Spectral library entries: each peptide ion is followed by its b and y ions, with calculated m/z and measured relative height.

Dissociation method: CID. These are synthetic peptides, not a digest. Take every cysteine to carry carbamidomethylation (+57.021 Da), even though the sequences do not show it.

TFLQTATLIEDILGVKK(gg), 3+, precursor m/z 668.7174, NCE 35
Peak: 1233.64 / 30 <b11>
Peak: 1118.61 / 10 <b10>
Peak: 1015.58 / 30 <y8>
Peak: 989.57 / 10 <b9>
Peak: 952.05 / 70 <y16(2+)>
Peak: 886.54 / 30 <y7>
Peak: 878.51 / 999 <y15(2+)>
Peak: 876.48 / 30 <b8>
Peak: 872.50 / 20 <b16(2+)>
Peak: 821.97 / 460 <y14(2+)>
Peak: 771.51 / 20 <y6>
Peak: 763.40 / 20 <b7>
Peak: 757.94 / 290 <y13(2+)>
Peak: 707.42 / 90 <y12(2+)>
Peak: 662.35 / 20 <b6>
Peak: 658.42 / 140 <y5>
Peak: 621.38 / 60 <y10(2+)>
Peak: 591.31 / 70 <b5>
Peak: 564.83 / 60 <y9(2+)>
Peak: 545.34 / 380 <y4>
Peak: 508.29 / 50 <y8(2+)>
Peak: 490.27 / 30 <b4>
Peak: 488.32 / 80 <y3>
Peak: 443.77 / 40 <y7(2+)>
Peak: 389.25 / 80 <y2>
Peak: 386.26 / 20 <y6(2+)>
Peak: 362.21 / 110 <b3>
Peak: 329.72 / 20 <y5(2+)>
Peak: 261.16 / 60 <y1>
Peak: 249.12 / 180 <b2>
Peak: 244.66 / 10 <y3(2+)>

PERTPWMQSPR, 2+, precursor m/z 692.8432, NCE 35
Peak: 1210.57 / 23 <b10>
Peak: 1158.58 / 12 <y9>
Peak: 1113.51 / 128 <b9>
Peak: 1026.48 / 128 <b8>
Peak: 1002.48 / 349 <y8>
Peak: 901.43 / 523 <y7>
Peak: 898.42 / 81 <b7>
Peak: 804.38 / 35 <y6>
Peak: 767.38 / 58 <b6>
Peak: 644.32 / 163 <y10(2+)>
Peak: 618.30 / 105 <y5>
Peak: 581.30 / 23 <b5>
Peak: 579.80 / 999 <y9(2+)>
Peak: 557.26 / 23 <b9(2+)>
Peak: 501.74 / 35 <y8(2+)>
Peak: 487.26 / 58 <y4>
Peak: 484.25 / 46 <b4>
Peak: 451.22 / 58 <y7(2+)>
Peak: 449.72 / 35 <b7(2+)>
Peak: 384.20 / 35 <b6(2+)>
Peak: 383.20 / 128 <b3>
Peak: 359.20 / 35 <y3>
Peak: 272.17 / 70 <y2>
Peak: 227.10 / 35 <b2>

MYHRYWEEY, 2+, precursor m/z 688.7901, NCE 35
Peak: 1245.53 / 20 <y8>
Peak: 1195.50 / 40 <b8>
Peak: 1082.47 / 110 <y7>
Peak: 1066.46 / 190 <b7>
Peak: 945.41 / 120 <y6>
Peak: 937.41 / 200 <b6>
Peak: 789.31 / 20 <y5>
Peak: 751.33 / 100 <b5>
Peak: 626.25 / 30 <y4>
Peak: 623.27 / 50 <y8(2+)>
Peak: 598.25 / 999 <b8(2+)>
Peak: 588.27 / 100 <b4>
Peak: 541.74 / 390 <y7(2+)>
Peak: 533.73 / 250 <b7(2+)>
Peak: 469.21 / 40 <b6(2+)>
Peak: 440.17 / 10 <y3>
Peak: 432.17 / 60 <b3>
Peak: 311.12 / 20 <y2>
Peak: 295.11 / 20 <b2>
Peak: 294.64 / 20 <b4(2+)>

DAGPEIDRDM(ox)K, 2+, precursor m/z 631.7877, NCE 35
Peak: 1116.46 / 100 <b10>
Peak: 1076.50 / 30 <y9>
Peak: 1019.48 / 100 <y8>
Peak: 969.43 / 649 <b9>
Peak: 922.43 / 20 <y7>
Peak: 854.40 / 100 <b8>
Peak: 793.39 / 90 <y6>
Peak: 698.30 / 90 <b7>
Peak: 680.30 / 150 <y5>
Peak: 583.27 / 110 <b6>
Peak: 574.27 / 999 <y10(2+)>
Peak: 565.28 / 310 <y4>
Peak: 558.73 / 30 <b10(2+)>
Peak: 538.76 / 529 <y9(2+)>
Peak: 510.24 / 270 <y8(2+)>
Peak: 485.22 / 10 <b9(2+)>
Peak: 470.19 / 40 <b5>
Peak: 461.72 / 10 <y7(2+)>
Peak: 427.70 / 10 <b8(2+)>
Peak: 409.18 / 20 <y3>
Peak: 397.20 / 10 <y6(2+)>
Peak: 294.15 / 310 <y2>
Peak: 244.09 / 40 <b3>
Peak: 187.07 / 20 <b2>

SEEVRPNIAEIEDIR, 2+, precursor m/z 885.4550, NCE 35
Peak: 1595.79 / 40 <b14>
Peak: 1482.71 / 999 <b13>
Peak: 1367.68 / 60 <b12>
Peak: 1238.64 / 30 <b11>
Peak: 1169.62 / 180 <y10>
Peak: 1125.55 / 130 <b10>
Peak: 1072.56 / 70 <y9>
Peak: 996.51 / 20 <b9>
Peak: 958.52 / 20 <y8>
Peak: 925.47 / 60 <b8>
Peak: 845.44 / 100 <y7>
Peak: 841.94 / 70 <y14(2+)>
Peak: 812.39 / 40 <b7>
Peak: 798.40 / 90 <b14(2+)>
Peak: 777.42 / 190 <y13(2+)>
Peak: 774.40 / 30 <y6>
Peak: 712.90 / 330 <y12(2+)>
Peak: 698.35 / 30 <b6>
Peak: 663.36 / 20 <y11(2+)>
Peak: 645.36 / 70 <y5>
Peak: 619.82 / 30 <b11(2+)>
Peak: 601.29 / 60 <b5>
Peak: 585.31 / 10 <y10(2+)>
Peak: 563.28 / 20 <b10(2+)>
Peak: 532.27 / 10 <y4>
Peak: 498.76 / 10 <b9(2+)>
Peak: 445.19 / 10 <b4>
Peak: 423.22 / 10 <y7(2+)>
Peak: 403.23 / 20 <y3>
Peak: 346.12 / 10 <b3>
Peak: 288.20 / 370 <y2>